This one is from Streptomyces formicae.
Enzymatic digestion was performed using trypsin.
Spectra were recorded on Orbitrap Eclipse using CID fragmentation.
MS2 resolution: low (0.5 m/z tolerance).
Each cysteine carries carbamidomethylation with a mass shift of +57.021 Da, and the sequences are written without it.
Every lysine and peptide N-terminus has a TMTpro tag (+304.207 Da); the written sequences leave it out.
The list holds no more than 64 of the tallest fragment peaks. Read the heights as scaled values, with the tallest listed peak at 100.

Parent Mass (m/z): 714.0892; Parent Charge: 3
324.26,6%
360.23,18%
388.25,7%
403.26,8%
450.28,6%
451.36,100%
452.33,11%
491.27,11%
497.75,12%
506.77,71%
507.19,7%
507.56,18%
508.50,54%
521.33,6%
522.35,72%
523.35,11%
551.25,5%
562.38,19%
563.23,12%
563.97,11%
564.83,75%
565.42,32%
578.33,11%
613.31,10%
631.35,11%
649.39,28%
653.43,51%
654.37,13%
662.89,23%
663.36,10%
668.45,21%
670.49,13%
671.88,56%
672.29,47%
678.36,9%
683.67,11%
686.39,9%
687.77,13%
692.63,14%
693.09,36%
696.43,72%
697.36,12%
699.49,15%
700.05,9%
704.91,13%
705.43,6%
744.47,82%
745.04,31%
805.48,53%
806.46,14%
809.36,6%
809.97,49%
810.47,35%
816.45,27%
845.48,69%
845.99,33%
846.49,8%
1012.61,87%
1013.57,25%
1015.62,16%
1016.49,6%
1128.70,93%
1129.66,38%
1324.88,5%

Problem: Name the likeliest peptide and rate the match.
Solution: NVVGMPLLPVYMAK
Estimated probability: 0.99
Other possibilities: -

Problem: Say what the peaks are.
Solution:
451.36,y1
522.35,y2
653.43,y3
816.45,y4
1012.61,y6
506.77,y6^2
668.45,y9^2
805.48,b5
403.26,b5^2
1015.62,b7
508.50,b7^2
1128.70,b8
564.83,b8^2
613.31,b9^2
1324.88,b10
662.89,b10^2
744.47,b11^2
809.97,b12^2
845.48,b13^2
452.33,y1+i
523.35,y2+i
654.37,y3+i
806.46,b5+i
1013.57,y6+i
1016.49,b7+i
1129.66,b8+i